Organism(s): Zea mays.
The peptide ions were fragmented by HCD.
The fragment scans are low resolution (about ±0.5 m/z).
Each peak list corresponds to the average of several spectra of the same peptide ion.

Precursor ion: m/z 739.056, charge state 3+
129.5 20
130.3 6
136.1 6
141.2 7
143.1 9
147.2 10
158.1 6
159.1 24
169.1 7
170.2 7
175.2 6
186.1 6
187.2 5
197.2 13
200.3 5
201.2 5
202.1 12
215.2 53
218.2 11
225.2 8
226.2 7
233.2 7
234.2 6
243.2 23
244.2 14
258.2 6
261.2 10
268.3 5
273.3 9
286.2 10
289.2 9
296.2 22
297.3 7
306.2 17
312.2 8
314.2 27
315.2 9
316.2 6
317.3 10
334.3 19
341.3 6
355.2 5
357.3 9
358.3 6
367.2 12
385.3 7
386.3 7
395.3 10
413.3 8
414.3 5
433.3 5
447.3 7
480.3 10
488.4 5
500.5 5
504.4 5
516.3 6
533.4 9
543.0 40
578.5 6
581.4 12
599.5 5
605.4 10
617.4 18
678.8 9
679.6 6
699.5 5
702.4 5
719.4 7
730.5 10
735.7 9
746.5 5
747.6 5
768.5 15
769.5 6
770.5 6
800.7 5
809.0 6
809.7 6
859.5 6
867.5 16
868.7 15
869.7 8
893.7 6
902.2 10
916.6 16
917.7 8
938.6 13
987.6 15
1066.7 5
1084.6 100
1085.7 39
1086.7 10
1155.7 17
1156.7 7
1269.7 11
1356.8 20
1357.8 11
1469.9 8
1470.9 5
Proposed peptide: EIAVWFLSNAPAGEIHYVAK (confidence 99%)
Mods: none | Backbone bonds with an ion: 16 of 19 | Order not fixed by the main ion series: E1-I2, L7-S8, G13-E14
Peak identities: y10 1084.6 | a2 215.2 | y10(2+) 543.0 | y10+i 1085.7 | b3 314.2 | imm. W 159.1 | b2 243.2 | b3-H2O 296.2 | y13 or b13 1356.8 | y5 617.4 | y11 1155.7 | y8 916.6 | y9 987.6 | b5-H2O 581.4 | y2 218.2 | y12 1269.7 | y3 317.3 | y16(2+) 902.2 | b4-H2O 395.3 | y4 480.3 | y6 730.5 | a3 286.2 | y1 147.2 | y13(2+) or b13(2+) 678.8 | y14(2+) 735.7 | y14 1469.9 | b4 413.3 | b2-H2O 225.2 | y8+i 917.7 | y11+i 1156.7 | y11(2+) 578.5 | imm. Y 136.1 | y15(2+) 809.0 | y2-H2O 200.3 | y14+i 1470.9 | b6 746.5 | y10-H2O 1066.7